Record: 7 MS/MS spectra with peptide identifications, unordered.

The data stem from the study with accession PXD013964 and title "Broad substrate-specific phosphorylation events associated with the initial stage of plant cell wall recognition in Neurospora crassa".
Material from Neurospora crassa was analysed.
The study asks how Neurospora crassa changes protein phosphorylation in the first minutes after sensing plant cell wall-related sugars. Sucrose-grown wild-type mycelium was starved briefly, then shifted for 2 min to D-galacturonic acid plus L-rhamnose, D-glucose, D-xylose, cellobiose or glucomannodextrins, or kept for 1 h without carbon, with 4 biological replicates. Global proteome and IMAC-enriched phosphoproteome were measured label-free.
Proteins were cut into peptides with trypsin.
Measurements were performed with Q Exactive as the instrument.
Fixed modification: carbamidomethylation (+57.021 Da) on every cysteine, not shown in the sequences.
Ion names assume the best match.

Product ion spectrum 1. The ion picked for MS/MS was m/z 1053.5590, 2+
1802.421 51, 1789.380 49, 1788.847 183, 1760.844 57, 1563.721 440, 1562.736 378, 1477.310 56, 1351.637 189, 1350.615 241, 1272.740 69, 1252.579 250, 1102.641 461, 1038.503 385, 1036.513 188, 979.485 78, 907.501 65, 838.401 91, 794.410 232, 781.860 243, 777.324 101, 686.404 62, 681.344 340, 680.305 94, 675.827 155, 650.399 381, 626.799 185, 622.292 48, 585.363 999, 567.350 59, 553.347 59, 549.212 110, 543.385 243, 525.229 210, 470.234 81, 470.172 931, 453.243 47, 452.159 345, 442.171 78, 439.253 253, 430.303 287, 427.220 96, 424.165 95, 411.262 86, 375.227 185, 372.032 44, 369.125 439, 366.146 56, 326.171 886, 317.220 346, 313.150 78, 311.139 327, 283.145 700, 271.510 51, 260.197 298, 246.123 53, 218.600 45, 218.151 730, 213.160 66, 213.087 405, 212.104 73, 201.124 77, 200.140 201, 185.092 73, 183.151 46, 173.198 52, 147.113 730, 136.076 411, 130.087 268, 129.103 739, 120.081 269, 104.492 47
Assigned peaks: immonium F (120.081) | y1-18 (129.103) | y1-17 (130.087) | immonium Y (136.076) | y1 (147.113) | y2-18 (200.140) | y2-17 (201.124) | y2 (218.151) | a2 (283.145) | b2 (311.139) | int PTN (313.150) | y3 (317.220) | int PDI (326.171) | y4 (430.303) | int PDIL (439.253) | int PTNPD (525.229) | y5 (543.385) | b12^2+ (675.827) | b14^2+ (781.860) | b15^2+ (838.401) | b9 (1038.503) | b14 (1562.736)
Suggested sequence: YFSGENAIRPTNPDILVAK isolated at M+1 (prob. 0.90)

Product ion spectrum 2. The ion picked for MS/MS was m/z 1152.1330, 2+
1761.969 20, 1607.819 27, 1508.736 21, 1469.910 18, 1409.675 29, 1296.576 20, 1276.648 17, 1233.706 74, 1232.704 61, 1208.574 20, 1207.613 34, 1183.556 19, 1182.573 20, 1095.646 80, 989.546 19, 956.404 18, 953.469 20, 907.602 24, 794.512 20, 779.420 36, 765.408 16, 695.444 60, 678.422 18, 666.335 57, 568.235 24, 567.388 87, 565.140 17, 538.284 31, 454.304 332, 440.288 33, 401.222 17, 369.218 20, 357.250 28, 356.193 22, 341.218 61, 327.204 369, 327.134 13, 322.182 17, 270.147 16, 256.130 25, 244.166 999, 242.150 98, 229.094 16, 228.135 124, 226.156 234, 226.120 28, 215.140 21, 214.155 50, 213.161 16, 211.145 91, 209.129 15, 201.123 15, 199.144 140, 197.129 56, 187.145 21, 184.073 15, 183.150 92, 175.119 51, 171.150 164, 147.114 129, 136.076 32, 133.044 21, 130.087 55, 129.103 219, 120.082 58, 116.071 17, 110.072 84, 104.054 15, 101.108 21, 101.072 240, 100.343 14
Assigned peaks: immonium Q (101.072) | immonium K (101.108) | immonium M (104.054) | immonium H (110.072) | y1-18 (129.103) | y1-17 (130.087) | y1 (147.114) | a2 (171.150) | int LP-28 (183.150) | b2 (199.144) | int TV (201.123) | int LP (211.145) | int LV (213.161) | int QL-28 (214.155) | y2-18 (226.156) | int VQ (228.135) | int NN (229.094) | int QL (242.150) | y2 (244.166) | b3 (327.204) | int VQL (341.218) | int QLN (356.193) | y3 (357.250) | int GMLV (401.222) | b4 (440.288) | y4 (454.304) | y5 (567.388) | y6-17 (678.422) | y6 (695.444) | y7 (794.512) | y8 (907.602) | b9-18 (953.469) | y10 (1095.646) | b11 (1207.613) | y11 (1232.704) | y11 M+1 (1233.706) | b14 (1508.736) | b15 (1607.819)
Suggested sequence: VVQLNNDSTVHGMLVQLPLPK isolated at M+1 (prob. 0.99)

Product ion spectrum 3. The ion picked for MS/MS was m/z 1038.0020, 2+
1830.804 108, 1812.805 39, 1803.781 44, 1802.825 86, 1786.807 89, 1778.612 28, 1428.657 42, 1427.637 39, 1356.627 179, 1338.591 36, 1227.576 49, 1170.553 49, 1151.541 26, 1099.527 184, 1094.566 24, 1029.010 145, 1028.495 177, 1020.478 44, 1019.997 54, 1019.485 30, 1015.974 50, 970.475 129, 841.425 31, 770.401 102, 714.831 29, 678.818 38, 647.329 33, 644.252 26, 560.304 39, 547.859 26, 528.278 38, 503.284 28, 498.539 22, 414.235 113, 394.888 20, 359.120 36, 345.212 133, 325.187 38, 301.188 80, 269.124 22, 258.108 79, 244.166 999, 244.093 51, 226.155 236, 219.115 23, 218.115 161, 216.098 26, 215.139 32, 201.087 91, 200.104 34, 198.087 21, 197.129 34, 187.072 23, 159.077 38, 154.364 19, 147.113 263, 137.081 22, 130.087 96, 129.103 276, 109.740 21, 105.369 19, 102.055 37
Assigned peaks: a1 (102.055) | y1-18 (129.103) | y1-17 (130.087) | y1 (147.113) | int AS (159.077) | int GE (187.072) | int ASG-18 (198.087) | int EA (201.087) | a2 (215.139) | int ASG (216.098) | y2-18 (226.155) | y2 (244.166) | int EAG (258.108) | y3 (345.212) | y5 (503.284) | b4 (528.278) | y6 (560.304) | y7 (647.329) | b12^2+ (678.818) | b6 (770.401) | b7 (841.425) | b8 (970.475) | precursor-18^2+ (1028.495) | b9 (1099.527) | b10 (1170.553) | b11 (1227.576) | b12-18 (1338.591) | b12 (1356.627) | b13 (1427.637) | a18 (1802.825) | b18-18 (1812.805) | b18 (1830.804)
Suggested sequence: EIERLEAEEAGEASGSATPK isolated at M+1 (prob. 0.99)

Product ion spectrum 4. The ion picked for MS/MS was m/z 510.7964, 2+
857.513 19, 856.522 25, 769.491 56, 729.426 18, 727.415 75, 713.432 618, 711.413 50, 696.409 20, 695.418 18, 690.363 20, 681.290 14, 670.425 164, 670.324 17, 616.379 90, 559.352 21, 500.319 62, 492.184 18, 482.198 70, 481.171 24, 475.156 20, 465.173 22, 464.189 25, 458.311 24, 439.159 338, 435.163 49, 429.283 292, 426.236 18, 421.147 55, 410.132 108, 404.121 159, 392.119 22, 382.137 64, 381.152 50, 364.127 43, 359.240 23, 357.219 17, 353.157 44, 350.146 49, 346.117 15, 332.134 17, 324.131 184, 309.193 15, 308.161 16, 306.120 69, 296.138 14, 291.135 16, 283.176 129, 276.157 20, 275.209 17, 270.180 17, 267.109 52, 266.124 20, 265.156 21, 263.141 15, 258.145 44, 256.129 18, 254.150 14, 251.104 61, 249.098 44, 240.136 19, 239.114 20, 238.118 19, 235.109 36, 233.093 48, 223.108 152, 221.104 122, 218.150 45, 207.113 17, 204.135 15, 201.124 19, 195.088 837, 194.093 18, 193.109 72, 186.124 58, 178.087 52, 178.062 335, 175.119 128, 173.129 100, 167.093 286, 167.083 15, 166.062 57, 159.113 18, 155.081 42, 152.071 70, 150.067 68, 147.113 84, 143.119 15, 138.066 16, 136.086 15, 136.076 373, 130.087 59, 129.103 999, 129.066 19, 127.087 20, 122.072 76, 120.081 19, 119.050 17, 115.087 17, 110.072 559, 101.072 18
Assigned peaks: y1-18 (129.103) | y1-17 (130.087) | immonium Y (136.076) | y1 (147.113) | a2 (223.108) | b2-18 (233.093) | b2 (251.104) | y2 (275.209) | y4 (429.283) | y5 (500.319) | y7 (670.425) | y8 (769.491) | y9 (856.522)
Suggested sequence: YSVGLAPGKK isolated at M+1 (prob. 0.90)

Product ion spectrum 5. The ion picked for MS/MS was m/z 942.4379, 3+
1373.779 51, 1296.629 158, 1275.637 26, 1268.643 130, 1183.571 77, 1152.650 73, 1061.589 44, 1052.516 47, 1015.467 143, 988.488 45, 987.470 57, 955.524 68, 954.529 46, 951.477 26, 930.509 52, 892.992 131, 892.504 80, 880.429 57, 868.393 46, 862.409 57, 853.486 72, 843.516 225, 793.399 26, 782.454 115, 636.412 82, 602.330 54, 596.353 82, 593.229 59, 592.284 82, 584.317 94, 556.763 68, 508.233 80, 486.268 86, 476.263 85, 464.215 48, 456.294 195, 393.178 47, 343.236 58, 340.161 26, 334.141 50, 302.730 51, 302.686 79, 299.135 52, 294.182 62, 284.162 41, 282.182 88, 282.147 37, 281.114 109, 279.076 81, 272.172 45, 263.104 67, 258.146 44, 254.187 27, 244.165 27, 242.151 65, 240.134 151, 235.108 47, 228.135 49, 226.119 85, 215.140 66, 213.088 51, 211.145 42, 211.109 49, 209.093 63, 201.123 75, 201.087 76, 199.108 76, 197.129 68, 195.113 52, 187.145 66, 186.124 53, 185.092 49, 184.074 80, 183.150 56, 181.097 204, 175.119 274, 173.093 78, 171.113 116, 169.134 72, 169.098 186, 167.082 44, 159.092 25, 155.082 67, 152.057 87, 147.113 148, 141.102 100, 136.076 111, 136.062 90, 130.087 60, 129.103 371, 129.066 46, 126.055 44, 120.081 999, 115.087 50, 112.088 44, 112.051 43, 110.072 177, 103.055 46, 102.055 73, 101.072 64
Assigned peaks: immonium H (110.072) | immonium R-17 (112.088) | immonium F (120.081) | b2-18 (169.098) | y1 (175.119) | int ASV-18 (240.134) | int ASV (258.146) | int PAL (282.182) | y4 (456.294) | b9^2+ (508.233) | b10^2+ (556.763) | b11^2+ (592.284) | y6-98 (596.353) | y8-98 (782.454) | y7 (793.399) | y9-98 (853.486) | y8-18 (862.409) | b8 (868.393) | y8 (880.429) | y9 (951.477) | y10-98 (954.529) | y10-98 M+1 (955.524) | a9 (987.470) | b9 (1015.467) | y10 (1052.516) | y12-98 (1152.650) | b11 (1183.571) | a12 (1268.643) | b12 (1296.629)
Suggested sequence: SVHDRDSAFPALPT[Phospho]PTTASVAS[Phospho]PLAR isolated at M+1 (prob. 0.90); SVHDRDSAFPALPTPT[Phospho]TASVAS[Phospho]PLAR isolated at M+1 (prob. 0.05)

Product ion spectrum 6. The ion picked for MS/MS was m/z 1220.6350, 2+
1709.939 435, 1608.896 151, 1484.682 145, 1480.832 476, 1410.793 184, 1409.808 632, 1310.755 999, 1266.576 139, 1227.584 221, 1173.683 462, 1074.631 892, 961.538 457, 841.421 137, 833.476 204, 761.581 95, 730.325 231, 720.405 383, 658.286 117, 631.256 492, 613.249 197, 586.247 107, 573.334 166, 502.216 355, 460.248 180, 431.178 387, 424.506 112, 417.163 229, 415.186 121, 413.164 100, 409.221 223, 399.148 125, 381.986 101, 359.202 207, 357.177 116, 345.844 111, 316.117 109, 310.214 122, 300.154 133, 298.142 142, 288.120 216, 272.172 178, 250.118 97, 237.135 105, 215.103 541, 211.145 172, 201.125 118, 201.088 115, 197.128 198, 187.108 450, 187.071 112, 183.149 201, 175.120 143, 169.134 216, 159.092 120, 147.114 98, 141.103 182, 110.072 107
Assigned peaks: immonium H (110.072) | y1 (175.120) | int DA (187.071) | a2 (187.108) | int AE (201.088) | int VT (201.125) | b2 (215.103) | int VH (237.135) | y2 (272.172) | int TDA (288.120) | b3-18 (298.142) | int AEV (300.154) | y3 (359.202) | b4-18 (413.164) | int TDAE (417.163) | b4 (431.178) | y4 (460.248) | b5 (502.216) | y5 (573.334) | b6-18 (613.249) | b6 (631.256) | y6 (720.405) | b7 (730.325) | y7 (833.476) | y8 (961.538) | y9 (1074.631) | y10 (1173.683) | b12 (1266.576) | y11 (1310.755) | y12 (1409.808) | y14 (1608.896) | y15 (1709.939)
Suggested sequence: DVTDAEVTQAVHVLQLFLTSPR isolated at M+1 (prob. 0.90)

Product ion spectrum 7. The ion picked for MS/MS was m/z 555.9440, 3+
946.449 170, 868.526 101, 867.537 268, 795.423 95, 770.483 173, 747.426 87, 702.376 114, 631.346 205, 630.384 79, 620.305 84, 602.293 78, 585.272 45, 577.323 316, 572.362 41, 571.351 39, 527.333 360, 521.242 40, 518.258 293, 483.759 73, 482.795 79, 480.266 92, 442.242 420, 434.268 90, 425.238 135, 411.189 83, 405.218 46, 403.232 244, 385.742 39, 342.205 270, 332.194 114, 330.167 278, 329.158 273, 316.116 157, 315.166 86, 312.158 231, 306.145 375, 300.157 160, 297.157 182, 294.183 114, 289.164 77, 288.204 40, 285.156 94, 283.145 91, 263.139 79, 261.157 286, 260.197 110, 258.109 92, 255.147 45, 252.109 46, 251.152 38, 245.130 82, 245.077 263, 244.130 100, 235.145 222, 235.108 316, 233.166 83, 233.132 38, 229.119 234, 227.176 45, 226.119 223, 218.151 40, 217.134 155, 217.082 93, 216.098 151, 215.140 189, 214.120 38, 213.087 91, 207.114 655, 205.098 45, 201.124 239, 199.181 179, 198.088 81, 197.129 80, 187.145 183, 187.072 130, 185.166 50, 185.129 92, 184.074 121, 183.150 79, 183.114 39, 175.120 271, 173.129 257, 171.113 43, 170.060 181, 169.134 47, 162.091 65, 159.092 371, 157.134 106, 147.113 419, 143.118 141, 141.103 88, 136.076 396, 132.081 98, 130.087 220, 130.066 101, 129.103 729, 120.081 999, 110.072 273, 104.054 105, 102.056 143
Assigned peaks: immonium E (102.056) | immonium F (120.081) | y1-18 (129.103) | y1-17 (130.087) | y1 (147.113) | a2 (207.114) | b2 (235.108) | y2-17 (244.130) | int DAA (258.109) | y2 (261.157) | int AVN (285.156) | int ALD (300.157) | b3 (306.145) | y3-17 (315.166) | int DEA (316.116) | y3 (332.194) | y4 (403.232) | b4 (405.218) | y5 (518.258) | b6-18 (602.293) | b6 (620.305) | y6 (631.346) | y7 (702.376) | y9 (946.449)
Suggested sequence: SFAVNTVDEALDAANK isolated at M+1 (prob. 0.99)